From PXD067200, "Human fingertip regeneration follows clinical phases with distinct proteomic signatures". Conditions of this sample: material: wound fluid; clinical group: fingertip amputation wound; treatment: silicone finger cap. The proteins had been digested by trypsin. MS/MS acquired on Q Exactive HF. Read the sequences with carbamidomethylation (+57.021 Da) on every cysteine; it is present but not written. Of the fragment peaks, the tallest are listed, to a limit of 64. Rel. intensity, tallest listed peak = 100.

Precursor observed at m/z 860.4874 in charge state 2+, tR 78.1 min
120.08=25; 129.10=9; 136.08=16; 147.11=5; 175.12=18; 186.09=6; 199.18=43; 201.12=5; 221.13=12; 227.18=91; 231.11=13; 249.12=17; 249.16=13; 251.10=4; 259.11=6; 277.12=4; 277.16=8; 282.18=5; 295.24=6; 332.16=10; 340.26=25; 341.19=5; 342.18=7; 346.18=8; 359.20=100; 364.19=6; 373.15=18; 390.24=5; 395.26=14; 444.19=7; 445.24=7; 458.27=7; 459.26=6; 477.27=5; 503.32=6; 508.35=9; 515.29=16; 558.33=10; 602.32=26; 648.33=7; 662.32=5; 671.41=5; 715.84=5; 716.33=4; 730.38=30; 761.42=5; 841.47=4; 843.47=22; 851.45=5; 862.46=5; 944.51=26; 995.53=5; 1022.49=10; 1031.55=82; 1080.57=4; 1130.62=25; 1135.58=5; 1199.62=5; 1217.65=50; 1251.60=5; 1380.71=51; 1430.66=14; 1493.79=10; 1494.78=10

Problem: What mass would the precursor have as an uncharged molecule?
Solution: Subtract 1.00728 from the m/z and multiply the result by 2: 1718.960 Da.

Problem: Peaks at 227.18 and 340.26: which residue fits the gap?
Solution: Here the gap is 113.08, a match for leucine or isoleucine (L/I) with its residue mass of 113.08.

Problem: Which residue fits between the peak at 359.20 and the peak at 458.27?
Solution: Difference 99.07, in line with valine (V) (residue mass 99.07).

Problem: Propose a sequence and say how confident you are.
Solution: LLIYKASSLESGVPSR, probability 99%

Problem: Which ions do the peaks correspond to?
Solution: 175.12: y1, 359.20: y3, 458.27: y4, 515.29: y5, 602.32: y6, 1217.65: y12, 1380.71: y13, 1493.79: y14, 227.18: b2, 340.26: b3, 503.32: b4, 341.19: y3-H2O, 342.18: y3-NH3, 199.18: a2, 201.12: internal-SL, 249.16: internal-IY-CO, 277.16: internal-IY, 390.24: internal-LIY, 136.08: imm Y